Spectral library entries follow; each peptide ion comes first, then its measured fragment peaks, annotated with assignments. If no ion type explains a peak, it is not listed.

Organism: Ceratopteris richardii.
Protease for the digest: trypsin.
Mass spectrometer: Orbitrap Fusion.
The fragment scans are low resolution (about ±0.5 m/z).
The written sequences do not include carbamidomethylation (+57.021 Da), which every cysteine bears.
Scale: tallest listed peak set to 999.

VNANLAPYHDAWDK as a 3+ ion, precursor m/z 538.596
214.0	70	b2
399.3	27	b4
512.2	62	b5
516.3	261	y8++
551.9	427	y9++
566.3	38	b6-NH3
583.3	27	b6
608.4	238	y10++
665.5	288	y11++
701.0	999	y12++
758.1	304	y13++
1031.4	31	y8
How sure: very strong

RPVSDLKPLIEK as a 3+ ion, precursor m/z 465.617
300.2	54	y5++
364.4	29	y6++
421.0	999	y7++
555.3	773	b5
556.2	220	b5 13C
560.5	39	b10++
581.5	22	y5-H2O
599.4	598	y5
600.3	192	y5 13C
610.9	32	y11-H2O++
625.0	118	b11++
668.4	239	b6
669.3	83	b6 13C
796.5	45	b7
797.5	13	b7 13C
How sure: very strong

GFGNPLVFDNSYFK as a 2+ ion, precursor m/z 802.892
457.3	111	y3
569.4	180	b6-NH3
615.5	240	y10++
658.3	93	y5
685.5	172	b7
773.3	231	y6
832.5	84	b8
920.4	766	y7
921.5	352	y7 13C
947.5	200	b9
1019.5	298	y8
1020.5	201	y8 13C
1229.6	999	y10
1230.6	659	y10 13C
1311.5	81	b12
How sure: very strong

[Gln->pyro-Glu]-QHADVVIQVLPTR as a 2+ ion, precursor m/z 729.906
373.2	289	y3
435.1	107	b4
486.3	186	y4
487.4	71	y4 13C
506.3	85	a5
534.2	183	b5
535.2	80	b5 13C
585.4	86	y5
633.3	274	b6
634.2	87	b6 13C
713.2	532	y6
714.3	120	y6 13C
720.5	999	p-H2O++
746.5	96	b7
826.5	230	y7
827.6	88	y7 13C
874.4	78	b8
925.5	168	y8
973.5	283	b9
974.5	198	b9 13C
1086.5	240	b10
How sure: very strong